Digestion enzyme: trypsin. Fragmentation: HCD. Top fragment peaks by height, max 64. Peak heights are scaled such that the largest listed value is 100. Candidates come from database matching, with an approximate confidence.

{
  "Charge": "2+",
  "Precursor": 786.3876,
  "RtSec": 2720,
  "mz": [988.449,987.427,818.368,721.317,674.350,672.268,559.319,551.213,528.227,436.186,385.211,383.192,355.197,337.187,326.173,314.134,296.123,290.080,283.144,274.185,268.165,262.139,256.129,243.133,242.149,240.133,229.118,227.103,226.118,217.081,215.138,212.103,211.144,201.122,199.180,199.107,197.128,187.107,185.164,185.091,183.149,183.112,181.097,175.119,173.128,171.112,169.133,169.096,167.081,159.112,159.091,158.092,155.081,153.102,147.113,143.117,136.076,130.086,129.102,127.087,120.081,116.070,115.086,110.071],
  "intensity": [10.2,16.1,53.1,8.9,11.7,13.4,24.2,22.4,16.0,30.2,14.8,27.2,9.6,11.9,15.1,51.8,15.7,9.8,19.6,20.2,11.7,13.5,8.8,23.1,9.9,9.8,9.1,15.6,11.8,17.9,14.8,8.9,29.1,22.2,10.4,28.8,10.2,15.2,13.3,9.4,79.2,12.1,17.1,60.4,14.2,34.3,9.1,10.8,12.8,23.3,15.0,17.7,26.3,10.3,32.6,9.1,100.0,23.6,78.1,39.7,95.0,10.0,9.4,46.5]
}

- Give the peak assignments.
  129.102  y1-H2O
130.086  y1-NH3
147.113  y1
183.149  a2
211.144  b2
262.139  y2
436.186  y3
551.213  y4
721.317  y6
818.368  y7

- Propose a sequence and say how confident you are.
  IPTDVDLPGIDC[+71.0371]DK
Match confidence: very likely

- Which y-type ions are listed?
  y1, y2, y3, y4, y6 and y7.